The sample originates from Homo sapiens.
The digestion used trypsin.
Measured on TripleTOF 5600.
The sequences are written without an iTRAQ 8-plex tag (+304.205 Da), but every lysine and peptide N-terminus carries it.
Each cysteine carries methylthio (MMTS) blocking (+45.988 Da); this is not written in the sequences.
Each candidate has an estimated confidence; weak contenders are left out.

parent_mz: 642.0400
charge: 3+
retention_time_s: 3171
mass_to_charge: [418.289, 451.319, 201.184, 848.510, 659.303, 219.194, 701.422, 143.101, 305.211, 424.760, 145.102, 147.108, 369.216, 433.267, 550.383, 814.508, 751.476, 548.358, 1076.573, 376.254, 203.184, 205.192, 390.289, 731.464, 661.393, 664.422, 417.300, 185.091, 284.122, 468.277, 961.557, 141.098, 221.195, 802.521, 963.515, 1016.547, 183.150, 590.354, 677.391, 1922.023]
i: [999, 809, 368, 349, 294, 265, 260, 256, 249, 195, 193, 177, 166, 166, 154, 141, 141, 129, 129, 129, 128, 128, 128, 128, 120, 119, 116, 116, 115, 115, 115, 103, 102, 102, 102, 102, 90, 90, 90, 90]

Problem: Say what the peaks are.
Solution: 185.091 (int(PS)) | 284.122 (int(PEG)) | 305.211 (tag ion) | 418.289 (b1) | 424.760 (y5²⁺) | 451.319 (y1) | 550.383 (y2) | 659.303 (int(PEGLFD)) | 664.422 (y3) | 701.422 (b4) | 751.476 (y4) | 814.508 (b5) | 848.510 (y5) | 961.557 (b6) | 1076.573 (b7)

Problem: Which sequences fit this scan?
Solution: IPEGLFDPSNVK (prob. 99%)

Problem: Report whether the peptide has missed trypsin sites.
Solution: The peptide contains none.

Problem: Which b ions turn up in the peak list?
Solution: b1, b4, b5, b6 and b7.

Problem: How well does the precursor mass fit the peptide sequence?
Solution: Referenced to the computed m/z of 642.0382, the error is +2.8 ppm.

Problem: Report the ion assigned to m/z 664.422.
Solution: What appears at m/z 664.422 is y3, namely the last 3 residues (NVK), charge 1+.